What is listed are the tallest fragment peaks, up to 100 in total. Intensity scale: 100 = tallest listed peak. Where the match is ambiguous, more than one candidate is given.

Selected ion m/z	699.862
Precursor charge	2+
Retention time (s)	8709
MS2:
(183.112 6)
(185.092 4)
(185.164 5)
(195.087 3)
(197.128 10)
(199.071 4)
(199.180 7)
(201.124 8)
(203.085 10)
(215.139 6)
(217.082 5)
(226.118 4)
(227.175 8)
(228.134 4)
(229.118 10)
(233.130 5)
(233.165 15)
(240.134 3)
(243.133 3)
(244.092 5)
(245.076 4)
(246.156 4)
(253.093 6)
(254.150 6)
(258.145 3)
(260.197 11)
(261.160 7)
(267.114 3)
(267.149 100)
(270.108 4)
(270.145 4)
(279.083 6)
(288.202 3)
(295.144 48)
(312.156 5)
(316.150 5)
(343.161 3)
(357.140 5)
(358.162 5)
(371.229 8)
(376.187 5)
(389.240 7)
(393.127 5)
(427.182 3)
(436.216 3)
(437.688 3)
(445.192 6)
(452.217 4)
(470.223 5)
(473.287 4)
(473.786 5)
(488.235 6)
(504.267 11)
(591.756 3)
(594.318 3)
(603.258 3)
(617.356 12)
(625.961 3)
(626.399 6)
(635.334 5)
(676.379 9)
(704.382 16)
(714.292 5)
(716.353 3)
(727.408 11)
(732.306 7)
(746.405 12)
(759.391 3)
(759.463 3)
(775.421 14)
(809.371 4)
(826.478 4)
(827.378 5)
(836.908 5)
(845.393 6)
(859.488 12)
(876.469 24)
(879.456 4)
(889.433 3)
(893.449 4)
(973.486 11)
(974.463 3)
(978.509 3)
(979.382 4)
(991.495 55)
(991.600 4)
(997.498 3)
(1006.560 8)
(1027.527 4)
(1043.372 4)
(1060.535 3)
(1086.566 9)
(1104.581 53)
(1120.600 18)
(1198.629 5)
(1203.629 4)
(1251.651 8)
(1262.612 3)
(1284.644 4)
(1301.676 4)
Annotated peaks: 260.197 -> y2 +IK, 389.240 -> y3 +E, 504.267 -> y4 +D, 617.356 -> y5 +L, 704.382 -> y6 +S, 775.421 -> y7 +A, 876.469 -> y8 +T, 991.495 -> y9 +D, 1104.581 -> y10 +I, 1251.651 -> y11 +F, 295.144 -> b2 +FF, 371.229 -> y3-H2O, 973.486 -> y9-H2O, 974.463 -> y9-NH3, 1086.566 -> y10-H2O, 267.149 -> a2, 183.112 -> int(SL-H2O), 199.071 -> int(DT-H2O), 201.124 -> int(SL), 215.139 -> int(EI-CO), 217.082 -> int(DT), 229.118 -> int(ID), 233.165 -> int(FI-CO), 243.133 -> int(EI), 245.076 -> int(DE), 261.160 -> int(FI), 316.150 -> int(SLD), 358.162 -> int(LDE), 376.187 -> int(FID), 445.192 -> int(SLDE)
Sequence: FFIDTASLDEIK (99%)
Formula: C65H99N13O21
Bond coverage: 10 of 11
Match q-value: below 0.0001
Protein: Probable transaldolase (tal, Q8KGF8)
Organism: Chlorobaculum tepidum
Precursor neutral mass: 1397.709 Da

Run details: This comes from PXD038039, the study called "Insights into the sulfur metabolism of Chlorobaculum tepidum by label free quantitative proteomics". Origin (species): Chlorobaculum tepidum TLS. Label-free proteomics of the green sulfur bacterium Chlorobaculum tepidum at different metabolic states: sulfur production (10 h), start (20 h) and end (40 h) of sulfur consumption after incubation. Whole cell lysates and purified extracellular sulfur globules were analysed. Recorded for this sample: material: whole cell lysate; time: 20 hours post incubation. Digest: trypsin. The spectra were recorded with HCD fragmentation.